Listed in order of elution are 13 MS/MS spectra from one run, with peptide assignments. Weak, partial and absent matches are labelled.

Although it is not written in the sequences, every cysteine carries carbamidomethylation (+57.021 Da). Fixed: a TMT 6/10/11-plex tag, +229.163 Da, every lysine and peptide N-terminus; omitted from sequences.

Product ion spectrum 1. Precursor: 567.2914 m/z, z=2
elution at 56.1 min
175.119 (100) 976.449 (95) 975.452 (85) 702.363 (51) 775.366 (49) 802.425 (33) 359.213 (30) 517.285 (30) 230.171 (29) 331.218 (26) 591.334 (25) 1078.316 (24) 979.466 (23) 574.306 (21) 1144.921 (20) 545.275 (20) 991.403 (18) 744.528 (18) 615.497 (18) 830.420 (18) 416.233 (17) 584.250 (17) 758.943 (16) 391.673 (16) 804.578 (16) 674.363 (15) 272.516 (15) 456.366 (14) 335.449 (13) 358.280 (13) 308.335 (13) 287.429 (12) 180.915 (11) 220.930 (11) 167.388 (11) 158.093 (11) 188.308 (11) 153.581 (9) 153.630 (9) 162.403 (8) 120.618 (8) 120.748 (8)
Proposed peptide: EGTGQQER
Match probability: 90%
Mods: only the fixed ones | Calculated monoisotopic mass: 1132.5676 Da | Share of listed intensity explained: 43% | Backbone bonds with an ion: 7 of 7 | Source protein: La-related protein 1 (LARP1, Q6PKG0) | Measured neutral mass: 1132.568 Da
Fragment assignments: 158.093 (y1-NH3+); 175.119 (y1+); 230.171 (cleaved tag); 331.218 (a1+); 359.213 (b1+); 416.233 (b2+); 517.285 (b3+); 574.306 (b4+); 674.363 (a5+); 702.363 (b5+); 775.366 (y7+); 802.425 (a6+); 830.420 (b6+)

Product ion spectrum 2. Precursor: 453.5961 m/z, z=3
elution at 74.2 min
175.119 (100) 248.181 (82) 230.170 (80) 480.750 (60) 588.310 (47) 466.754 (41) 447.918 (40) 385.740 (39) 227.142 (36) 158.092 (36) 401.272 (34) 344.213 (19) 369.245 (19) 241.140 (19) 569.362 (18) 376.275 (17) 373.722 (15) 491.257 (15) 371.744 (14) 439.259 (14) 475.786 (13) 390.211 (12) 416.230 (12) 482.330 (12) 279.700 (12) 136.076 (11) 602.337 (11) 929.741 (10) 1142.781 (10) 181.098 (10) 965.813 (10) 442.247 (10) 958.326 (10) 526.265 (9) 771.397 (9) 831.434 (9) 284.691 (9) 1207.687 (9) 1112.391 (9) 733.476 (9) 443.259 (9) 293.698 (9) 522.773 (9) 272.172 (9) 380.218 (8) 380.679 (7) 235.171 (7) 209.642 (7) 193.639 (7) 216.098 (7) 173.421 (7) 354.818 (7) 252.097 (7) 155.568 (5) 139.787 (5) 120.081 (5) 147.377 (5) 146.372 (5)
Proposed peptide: no peptide assigned
Measured neutral mass: 1357.766 Da

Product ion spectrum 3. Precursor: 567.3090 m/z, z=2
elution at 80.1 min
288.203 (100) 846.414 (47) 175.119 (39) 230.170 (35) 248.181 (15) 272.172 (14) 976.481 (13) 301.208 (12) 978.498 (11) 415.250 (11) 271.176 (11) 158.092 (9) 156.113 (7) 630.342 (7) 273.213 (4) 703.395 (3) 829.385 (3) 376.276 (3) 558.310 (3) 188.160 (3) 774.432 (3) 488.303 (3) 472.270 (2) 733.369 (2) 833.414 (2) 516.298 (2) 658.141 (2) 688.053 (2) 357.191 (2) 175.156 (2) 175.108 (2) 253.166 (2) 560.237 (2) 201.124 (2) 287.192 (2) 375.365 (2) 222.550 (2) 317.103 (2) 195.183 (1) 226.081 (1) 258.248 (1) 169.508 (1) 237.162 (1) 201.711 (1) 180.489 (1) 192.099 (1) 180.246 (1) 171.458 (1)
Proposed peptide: ANTNTDLR
Match probability: 75%
Measured neutral mass: 1132.603 Da
Fragment assignments: 158.092 (y1-NH3+); 175.119 (y1+); 230.170 (cleaved tag); 271.176 (y2-NH3+); 273.213 (a1+); 288.203 (y2+); 301.208 (b1+); 415.250 (b2+); 488.303 (a3+); 516.298 (b3+); 558.310 (precursor-H2O++); 630.342 (b4+); 829.385 (b6-NH3+); 833.414 (y7+); 846.414 (b6+)

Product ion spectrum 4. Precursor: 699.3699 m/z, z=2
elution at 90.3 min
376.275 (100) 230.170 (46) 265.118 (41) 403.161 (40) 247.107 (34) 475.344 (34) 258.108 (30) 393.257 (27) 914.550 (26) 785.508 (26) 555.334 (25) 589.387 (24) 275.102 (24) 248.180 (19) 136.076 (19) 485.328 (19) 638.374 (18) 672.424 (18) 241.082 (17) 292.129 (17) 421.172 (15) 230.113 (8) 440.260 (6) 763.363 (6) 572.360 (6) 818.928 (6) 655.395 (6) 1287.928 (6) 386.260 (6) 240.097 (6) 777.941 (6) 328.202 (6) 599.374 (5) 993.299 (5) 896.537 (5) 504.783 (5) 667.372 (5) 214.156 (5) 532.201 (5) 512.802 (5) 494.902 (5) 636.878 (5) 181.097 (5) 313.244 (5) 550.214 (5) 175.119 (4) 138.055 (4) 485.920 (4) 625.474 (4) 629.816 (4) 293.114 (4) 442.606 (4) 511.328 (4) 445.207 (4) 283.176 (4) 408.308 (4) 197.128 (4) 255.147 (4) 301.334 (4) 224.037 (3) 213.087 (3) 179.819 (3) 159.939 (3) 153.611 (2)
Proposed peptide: unassigned
Measured neutral mass: 1396.725 Da

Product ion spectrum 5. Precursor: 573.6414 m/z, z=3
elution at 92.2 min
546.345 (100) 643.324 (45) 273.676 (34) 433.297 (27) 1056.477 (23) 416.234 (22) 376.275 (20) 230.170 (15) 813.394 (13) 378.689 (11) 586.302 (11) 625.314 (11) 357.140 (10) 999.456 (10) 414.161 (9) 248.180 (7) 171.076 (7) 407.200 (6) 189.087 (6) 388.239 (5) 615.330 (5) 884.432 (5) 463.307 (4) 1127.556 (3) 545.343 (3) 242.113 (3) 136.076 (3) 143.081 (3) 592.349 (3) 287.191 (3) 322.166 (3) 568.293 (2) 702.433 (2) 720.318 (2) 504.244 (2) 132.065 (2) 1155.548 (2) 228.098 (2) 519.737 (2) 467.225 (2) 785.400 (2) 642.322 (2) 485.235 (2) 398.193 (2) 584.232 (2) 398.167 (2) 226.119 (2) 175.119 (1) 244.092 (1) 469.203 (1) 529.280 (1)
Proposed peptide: not identified
Measured neutral mass: 1717.902 Da

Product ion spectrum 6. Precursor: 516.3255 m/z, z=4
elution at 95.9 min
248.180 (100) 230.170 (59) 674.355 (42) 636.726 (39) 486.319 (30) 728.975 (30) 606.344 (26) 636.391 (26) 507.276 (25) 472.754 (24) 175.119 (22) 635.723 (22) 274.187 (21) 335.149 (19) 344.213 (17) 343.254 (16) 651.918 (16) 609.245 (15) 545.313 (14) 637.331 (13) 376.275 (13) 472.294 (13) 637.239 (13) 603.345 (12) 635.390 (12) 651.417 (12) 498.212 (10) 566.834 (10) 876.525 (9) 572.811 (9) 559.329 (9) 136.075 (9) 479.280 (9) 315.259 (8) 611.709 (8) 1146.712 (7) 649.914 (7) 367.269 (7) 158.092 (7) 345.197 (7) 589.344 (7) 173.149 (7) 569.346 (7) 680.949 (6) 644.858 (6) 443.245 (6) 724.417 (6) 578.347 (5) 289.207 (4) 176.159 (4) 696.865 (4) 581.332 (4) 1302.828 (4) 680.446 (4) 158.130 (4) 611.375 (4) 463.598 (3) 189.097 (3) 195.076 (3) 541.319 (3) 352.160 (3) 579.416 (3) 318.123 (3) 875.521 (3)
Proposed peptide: NYVPPKGDKK
Match probability: 80%
Measured neutral mass: 2061.273 Da
Fragment assignments: 136.075 (immonium Y); 230.170 (cleaved tag); 344.213 (b1+); 367.269 (y2++); 376.275 (y1+); 479.280 (a2+); 486.319 (y7+++); 507.276 (b2+); 578.347 (a3+); 606.344 (b3+); 680.446 (y6++); 724.417 (internal-PPKGD); 728.975 (y7++)

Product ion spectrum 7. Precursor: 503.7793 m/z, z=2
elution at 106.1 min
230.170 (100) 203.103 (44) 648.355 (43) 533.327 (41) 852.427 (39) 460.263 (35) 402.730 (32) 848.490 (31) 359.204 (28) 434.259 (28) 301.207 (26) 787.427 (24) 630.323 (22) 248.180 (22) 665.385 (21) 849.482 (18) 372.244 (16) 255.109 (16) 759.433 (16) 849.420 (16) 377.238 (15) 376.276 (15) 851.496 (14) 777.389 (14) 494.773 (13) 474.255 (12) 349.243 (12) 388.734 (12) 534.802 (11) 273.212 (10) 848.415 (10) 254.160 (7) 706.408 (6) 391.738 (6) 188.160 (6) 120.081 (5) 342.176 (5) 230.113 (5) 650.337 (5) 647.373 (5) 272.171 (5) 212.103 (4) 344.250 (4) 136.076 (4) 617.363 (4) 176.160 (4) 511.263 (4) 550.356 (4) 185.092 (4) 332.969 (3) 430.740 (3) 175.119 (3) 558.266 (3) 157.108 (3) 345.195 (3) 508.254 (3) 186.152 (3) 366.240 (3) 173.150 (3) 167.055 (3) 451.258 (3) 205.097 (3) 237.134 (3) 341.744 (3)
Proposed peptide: FGVDRPS
Match probability: 70%
Measured neutral mass: 1005.544 Da
Fragment assignments: 120.081 (immonium F); 185.092 (y2-H2O+); 203.103 (y2+); 230.170 (cleaved tag); 342.176 (y3-NH3+); 349.243 (a1+); 359.204 (y3+); 377.238 (b1+); 402.730 (b5++); 434.259 (b2+); 451.258 (b6++); 494.773 (precursor-H2O++); 533.327 (b3+); 630.323 (y6+); 648.355 (b4+); 787.427 (b5-NH3+)

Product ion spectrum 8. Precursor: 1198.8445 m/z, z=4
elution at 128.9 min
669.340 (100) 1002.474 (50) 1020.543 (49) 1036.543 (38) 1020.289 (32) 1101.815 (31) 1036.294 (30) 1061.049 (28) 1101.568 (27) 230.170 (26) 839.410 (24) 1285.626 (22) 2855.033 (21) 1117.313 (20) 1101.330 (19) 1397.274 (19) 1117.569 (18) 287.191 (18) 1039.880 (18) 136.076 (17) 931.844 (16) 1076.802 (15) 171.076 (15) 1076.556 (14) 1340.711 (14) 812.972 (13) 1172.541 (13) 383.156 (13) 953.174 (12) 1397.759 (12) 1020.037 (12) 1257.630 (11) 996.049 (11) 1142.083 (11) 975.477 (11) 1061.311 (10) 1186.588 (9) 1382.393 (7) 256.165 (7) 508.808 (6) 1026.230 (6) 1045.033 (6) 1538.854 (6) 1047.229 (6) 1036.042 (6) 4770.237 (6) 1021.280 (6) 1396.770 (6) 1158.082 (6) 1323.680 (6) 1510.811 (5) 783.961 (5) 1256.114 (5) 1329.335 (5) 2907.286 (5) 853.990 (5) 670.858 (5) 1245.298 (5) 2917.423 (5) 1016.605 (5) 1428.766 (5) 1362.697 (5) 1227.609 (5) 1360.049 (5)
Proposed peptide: no reliable match
Measured neutral mass: 4791.349 Da

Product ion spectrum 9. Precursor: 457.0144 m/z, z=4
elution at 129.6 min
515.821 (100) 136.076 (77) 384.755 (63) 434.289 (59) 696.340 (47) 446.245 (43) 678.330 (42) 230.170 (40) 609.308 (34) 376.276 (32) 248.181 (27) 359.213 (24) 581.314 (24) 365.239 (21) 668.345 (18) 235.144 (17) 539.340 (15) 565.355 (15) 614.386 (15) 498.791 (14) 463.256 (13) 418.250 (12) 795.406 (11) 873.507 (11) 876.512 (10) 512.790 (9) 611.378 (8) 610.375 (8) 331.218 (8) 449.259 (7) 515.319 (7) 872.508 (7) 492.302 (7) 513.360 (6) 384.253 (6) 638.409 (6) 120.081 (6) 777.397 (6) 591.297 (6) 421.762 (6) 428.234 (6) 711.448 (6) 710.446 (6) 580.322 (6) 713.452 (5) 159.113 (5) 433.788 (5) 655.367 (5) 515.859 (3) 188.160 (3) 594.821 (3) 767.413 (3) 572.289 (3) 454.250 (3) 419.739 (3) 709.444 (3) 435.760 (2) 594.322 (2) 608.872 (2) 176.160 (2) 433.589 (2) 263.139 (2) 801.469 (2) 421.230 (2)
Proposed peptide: unidentified
Measured neutral mass: 1824.028 Da

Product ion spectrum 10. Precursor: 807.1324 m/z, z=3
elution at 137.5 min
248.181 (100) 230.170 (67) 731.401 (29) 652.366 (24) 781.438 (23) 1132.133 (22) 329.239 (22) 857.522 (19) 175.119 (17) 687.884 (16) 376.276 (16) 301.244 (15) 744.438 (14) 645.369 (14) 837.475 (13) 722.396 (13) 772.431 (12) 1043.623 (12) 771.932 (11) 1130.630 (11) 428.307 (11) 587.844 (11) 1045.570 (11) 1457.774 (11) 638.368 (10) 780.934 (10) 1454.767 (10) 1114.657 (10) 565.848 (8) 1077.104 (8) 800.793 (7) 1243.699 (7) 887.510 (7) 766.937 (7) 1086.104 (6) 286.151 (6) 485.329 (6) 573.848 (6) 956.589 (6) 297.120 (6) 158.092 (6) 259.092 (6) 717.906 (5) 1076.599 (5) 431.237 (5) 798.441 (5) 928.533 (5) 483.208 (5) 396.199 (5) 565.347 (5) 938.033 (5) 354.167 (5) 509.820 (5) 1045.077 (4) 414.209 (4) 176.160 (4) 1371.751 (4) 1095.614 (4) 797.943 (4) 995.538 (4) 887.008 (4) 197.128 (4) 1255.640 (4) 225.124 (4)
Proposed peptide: none found
Measured neutral mass: 2418.375 Da

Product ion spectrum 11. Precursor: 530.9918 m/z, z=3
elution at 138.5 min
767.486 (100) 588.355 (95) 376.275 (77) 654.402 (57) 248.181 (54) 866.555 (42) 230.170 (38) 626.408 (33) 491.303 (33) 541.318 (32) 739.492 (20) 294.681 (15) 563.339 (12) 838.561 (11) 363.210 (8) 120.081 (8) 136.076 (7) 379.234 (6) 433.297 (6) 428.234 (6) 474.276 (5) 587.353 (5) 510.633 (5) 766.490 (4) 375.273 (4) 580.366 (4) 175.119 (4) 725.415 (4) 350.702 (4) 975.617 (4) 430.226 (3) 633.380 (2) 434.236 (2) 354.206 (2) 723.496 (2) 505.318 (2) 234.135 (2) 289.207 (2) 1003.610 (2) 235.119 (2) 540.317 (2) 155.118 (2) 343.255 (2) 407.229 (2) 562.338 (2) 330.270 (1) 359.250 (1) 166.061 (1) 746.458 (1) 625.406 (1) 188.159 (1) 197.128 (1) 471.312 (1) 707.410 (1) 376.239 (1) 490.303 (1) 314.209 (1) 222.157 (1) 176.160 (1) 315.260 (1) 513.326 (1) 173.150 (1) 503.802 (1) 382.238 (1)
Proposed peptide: unassigned
Measured neutral mass: 1589.954 Da

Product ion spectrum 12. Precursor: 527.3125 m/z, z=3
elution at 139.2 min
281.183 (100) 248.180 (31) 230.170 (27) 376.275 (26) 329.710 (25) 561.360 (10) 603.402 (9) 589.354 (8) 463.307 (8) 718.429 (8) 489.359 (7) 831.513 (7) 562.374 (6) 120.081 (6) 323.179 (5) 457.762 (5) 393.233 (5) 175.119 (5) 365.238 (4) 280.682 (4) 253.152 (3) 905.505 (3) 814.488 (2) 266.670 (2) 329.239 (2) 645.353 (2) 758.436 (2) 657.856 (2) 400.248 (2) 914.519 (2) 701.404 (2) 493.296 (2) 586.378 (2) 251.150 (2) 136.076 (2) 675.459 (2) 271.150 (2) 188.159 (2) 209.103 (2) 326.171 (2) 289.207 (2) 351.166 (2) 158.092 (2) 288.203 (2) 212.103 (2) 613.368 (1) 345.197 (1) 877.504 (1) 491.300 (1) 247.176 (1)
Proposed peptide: no reliable match
Measured neutral mass: 1578.916 Da

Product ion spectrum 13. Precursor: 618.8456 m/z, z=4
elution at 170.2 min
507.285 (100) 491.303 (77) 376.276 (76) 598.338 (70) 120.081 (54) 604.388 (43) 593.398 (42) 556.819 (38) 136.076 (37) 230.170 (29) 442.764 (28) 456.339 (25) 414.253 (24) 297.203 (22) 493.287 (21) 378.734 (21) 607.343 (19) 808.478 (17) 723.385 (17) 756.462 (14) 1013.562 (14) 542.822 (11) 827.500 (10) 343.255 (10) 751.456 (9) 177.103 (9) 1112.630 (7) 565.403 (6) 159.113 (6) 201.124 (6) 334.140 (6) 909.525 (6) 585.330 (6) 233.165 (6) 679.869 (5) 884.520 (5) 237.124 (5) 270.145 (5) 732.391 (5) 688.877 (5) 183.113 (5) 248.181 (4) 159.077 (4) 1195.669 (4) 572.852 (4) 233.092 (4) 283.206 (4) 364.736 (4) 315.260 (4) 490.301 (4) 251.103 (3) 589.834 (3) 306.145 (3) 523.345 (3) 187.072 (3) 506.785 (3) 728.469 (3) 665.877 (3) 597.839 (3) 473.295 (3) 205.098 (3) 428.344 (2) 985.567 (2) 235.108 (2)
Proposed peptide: unidentified
Measured neutral mass: 2471.353 Da

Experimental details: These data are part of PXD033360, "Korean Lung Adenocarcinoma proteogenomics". Sample species: Homo sapiens. Cryo-pulverized tissue lysed in 8 M urea, reduced, alkylated, LysC/trypsin digested, TMT 10-plex labelled, high-pH reversed-phase fractionated (24 fractions), nanoLC C18 50 cm, 180 min gradient, Q Exactive DDA HCD. Conditions of this sample: material: lung tissue; clinical group: never-smoker lung adenocarcinoma without EGFR or ALK alteration; extract: tryptic peptides, high-pH reversed-phase fraction, global proteome; fraction: 20. Protease for the digest: trypsin. The spectra come from Q Exactive, and fragmentation was by HCD.